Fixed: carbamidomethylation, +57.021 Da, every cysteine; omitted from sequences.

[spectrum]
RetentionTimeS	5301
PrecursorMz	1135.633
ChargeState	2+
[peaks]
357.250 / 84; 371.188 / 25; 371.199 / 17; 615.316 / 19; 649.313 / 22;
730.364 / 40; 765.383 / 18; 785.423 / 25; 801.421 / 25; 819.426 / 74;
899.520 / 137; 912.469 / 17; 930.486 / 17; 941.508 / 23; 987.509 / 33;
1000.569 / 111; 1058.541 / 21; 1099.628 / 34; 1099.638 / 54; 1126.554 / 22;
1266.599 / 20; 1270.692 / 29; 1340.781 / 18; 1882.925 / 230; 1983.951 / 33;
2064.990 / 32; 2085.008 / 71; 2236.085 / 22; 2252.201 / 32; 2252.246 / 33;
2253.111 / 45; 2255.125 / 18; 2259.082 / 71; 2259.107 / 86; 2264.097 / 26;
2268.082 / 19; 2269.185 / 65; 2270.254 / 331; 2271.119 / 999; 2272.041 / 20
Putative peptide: GSLETLESLQIVTPSGTSIPLK, high, 90%
Molecular formula: C100H172N24O35 | Calculated monoisotopic mass: 2269.2417 Da | Backbone bonds with an ion: 7 of 21 | Observed mass: 2269.251 Da | Order taken from the database: G1-E7, S8-L9, P14-I19, P20-K22
Interpreted peaks: [(357.250, "y3"), (730.364, "b7"), (899.520, "y9"), (912.469, "b9-H2O"), (930.486, "b9"), (1000.569, "y10"), (1058.541, "b10"), (1099.638, "y11"), (1270.692, "b12"), (1340.781, "y13"), (2270.254, "precursor")]

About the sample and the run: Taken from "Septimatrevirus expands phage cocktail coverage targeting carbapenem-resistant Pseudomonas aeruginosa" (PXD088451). Cleaved with trypsin. Note that the instrument was timsTOF HT.